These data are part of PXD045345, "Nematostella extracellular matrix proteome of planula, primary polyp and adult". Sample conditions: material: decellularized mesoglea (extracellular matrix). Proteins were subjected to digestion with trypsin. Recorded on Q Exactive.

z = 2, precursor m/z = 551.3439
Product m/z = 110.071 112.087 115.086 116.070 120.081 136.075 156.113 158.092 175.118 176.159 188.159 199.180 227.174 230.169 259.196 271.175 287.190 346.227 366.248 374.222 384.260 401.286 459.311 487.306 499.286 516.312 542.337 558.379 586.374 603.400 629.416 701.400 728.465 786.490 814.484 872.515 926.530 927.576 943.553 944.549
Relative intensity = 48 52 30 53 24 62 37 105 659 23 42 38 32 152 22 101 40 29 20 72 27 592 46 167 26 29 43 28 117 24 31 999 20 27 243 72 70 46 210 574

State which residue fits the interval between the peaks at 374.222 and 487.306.
Subtraction gives 113.084, which matches the residue mass of leucine or isoleucine (L/I) (113.084).

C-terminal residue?
Arginine, symbol R.

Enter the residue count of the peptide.
Residues: 8.

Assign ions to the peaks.
175.118 (y1 +R), 401.286 (y3 +LL), 516.312 (y4 +D), 728.465 (y6 +LV), 287.190 (b1 +[TMT6plex]-G), 374.222 (b2 +S), 487.306 (b3 +L), 586.374 (b4 +V), 701.400 (b5 +D), 814.484 (b6 +L), 158.092 (y1-NH3), 271.175 (y2-NH3), 384.260 (y3-NH3), 499.286 (y4-NH3), 259.196 (a1), 346.227 (a2), 459.311 (a3), 558.379 (a4), 786.490 (a6), 542.337 (precursor-H2O 2+), 199.180 (int. LL-CO), 227.174 (int. LL), 112.087 (immonium R-NH3), 230.169 (cleaved tag)

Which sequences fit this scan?
[TMT6plex]-GSLVDLLR (prob. 99%)